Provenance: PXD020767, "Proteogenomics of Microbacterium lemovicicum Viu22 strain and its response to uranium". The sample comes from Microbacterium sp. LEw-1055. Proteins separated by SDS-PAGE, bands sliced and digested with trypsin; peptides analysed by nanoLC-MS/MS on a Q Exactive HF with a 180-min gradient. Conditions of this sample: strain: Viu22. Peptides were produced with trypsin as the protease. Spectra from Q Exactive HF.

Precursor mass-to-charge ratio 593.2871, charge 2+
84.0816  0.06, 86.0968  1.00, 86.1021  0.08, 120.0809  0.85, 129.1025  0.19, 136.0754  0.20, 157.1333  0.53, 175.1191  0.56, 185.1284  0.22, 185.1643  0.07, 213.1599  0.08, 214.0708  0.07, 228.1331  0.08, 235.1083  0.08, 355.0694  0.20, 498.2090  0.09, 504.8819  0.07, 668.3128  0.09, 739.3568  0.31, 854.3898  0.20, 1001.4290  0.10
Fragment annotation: y1 (175.1191), y3 (498.2090), y5 (668.3128), y6 (739.3568), y7 (854.3898), b2 (185.1284), a2 (157.1333), immonium L/I (86.0968), immonium F (120.0809), immonium Y (136.0754)
Rank 1: ALFDAGLYC[Carbamidomethyl]R [high, 99%]
Modifications: carbamidomethylation on C9; Monoisotopic mass: 1184.5648 Da; Matched intensity: 79%; Neutral mass: 1184.560 Da; Residues the ladder does not order: A1-L2, G6-L7, Y8-C9